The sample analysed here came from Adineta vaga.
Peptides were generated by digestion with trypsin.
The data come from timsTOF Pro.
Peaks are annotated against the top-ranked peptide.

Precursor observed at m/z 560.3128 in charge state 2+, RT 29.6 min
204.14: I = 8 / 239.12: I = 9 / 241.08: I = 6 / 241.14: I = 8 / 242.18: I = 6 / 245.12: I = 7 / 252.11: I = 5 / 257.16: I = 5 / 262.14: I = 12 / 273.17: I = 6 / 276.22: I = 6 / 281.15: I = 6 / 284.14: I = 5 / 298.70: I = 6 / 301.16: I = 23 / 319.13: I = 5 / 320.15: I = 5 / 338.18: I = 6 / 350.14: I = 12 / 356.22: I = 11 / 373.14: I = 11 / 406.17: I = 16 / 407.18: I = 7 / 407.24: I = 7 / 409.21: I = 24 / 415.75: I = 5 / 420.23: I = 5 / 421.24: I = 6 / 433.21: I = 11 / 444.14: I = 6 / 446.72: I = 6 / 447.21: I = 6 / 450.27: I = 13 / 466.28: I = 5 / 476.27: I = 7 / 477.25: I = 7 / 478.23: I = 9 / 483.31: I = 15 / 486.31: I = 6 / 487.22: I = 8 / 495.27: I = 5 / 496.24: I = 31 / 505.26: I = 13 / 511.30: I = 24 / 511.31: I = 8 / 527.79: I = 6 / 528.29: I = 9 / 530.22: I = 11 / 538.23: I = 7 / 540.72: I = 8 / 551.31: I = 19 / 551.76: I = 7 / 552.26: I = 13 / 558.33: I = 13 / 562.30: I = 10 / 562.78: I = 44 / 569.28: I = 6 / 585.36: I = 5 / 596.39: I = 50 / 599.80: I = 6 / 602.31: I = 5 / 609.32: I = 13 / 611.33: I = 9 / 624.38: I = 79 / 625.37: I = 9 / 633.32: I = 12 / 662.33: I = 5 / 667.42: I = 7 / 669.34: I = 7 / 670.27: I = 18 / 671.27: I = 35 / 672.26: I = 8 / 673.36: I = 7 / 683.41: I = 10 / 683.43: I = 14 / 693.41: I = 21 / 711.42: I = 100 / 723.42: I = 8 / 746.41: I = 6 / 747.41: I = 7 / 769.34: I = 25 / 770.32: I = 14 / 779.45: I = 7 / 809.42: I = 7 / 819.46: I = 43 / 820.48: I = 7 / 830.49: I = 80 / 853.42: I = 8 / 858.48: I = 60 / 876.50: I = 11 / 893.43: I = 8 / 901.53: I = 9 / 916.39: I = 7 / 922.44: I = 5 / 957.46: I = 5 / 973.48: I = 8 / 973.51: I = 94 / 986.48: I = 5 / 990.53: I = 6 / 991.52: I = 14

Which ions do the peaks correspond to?
262.14: y2 +DK
409.21: y3 +F
496.24: y4 +S
609.32: y5 +L
819.46: y7 +PL
301.16: b3 +GSR
511.30: b5 +PL
624.38: b6 +L
711.42: b7 +S
858.48: b8 +F
973.51: b9 +D
245.12: y2-NH3
478.23: y4-H2O
284.14: b3-NH3
693.41: b7-H2O
273.17: a3
596.39: a6
683.43: a7
830.49: a8
551.31: precursor-H2O++
350.14: internal SFD
558.33: internal PLLSF
673.36: internal PLLSFD

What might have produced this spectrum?
GSRPLLSFDK (99%)

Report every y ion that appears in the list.
y2, y3, y4, y5 and y7.

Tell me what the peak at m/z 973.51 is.
mz=973.51; ion=b9; description=the first 9 residues (GSRPLLSFD), charge 1+

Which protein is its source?
Ribosome biogenesis protein BRX1 homolog (EDS130_LOCUS31563, A0A816BQK8, Adineta ricciae), residues 180 to 189 (shared; other genes: 7).